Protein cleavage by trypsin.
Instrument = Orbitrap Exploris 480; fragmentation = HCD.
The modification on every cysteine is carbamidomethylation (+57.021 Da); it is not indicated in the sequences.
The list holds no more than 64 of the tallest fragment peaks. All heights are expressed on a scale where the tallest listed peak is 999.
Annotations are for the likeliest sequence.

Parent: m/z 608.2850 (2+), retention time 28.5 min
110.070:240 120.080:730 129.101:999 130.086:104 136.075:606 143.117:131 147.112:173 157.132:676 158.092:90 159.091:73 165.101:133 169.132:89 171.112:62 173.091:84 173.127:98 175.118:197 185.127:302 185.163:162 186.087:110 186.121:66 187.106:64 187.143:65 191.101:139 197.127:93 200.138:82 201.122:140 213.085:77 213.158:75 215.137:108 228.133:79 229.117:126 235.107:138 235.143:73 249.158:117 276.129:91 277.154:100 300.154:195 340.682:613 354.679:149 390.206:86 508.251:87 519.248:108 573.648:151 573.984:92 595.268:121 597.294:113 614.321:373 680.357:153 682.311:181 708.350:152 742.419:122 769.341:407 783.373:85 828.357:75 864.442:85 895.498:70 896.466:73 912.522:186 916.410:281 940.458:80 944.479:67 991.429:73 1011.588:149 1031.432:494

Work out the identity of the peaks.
{"y1": 175.118, "y3": 390.206, "y4": 519.248, "y5": 682.311, "y6": 769.341, "y7": 916.410, "y8": 1031.432, "b2": 185.127, "b3": 300.154, "y1-NH3": 158.092, "a2": 157.132, "F immonium": 120.080, "Y immonium": 136.075}

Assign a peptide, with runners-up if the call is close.
ALDFSYEQSR
Confidence: firm, 99%

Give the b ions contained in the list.
b2 and b3.

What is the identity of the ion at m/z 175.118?
m/z 175.118 represents y1, namely the last residue (R), charge 1+.